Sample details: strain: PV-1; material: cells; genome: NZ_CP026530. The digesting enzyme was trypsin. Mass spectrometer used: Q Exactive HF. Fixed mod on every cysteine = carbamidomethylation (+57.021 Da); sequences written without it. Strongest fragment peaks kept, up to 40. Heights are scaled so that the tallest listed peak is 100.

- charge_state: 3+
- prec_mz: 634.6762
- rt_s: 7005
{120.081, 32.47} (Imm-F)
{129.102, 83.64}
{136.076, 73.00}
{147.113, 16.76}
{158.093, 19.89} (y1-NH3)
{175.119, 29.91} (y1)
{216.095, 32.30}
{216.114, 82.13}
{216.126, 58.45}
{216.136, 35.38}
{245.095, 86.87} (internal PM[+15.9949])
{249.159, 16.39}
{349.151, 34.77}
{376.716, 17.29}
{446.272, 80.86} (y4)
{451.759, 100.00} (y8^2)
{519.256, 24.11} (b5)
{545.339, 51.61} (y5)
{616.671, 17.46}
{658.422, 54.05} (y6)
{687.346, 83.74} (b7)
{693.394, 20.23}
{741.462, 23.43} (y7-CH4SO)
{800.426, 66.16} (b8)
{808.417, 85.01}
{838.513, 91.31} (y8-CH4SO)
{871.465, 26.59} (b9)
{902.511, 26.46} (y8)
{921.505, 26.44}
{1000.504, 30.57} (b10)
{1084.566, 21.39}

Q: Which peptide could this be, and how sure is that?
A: KFGGEPAIAEPM[+15.9949]LVGITR [almost certain]

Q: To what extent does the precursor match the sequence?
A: From the calculated m/z, 634.6766, an error of -0.7 ppm follows.

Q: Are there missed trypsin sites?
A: 1; cleavage was missed after K1.

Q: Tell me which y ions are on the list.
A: y1, y4, y5, y6 and y8.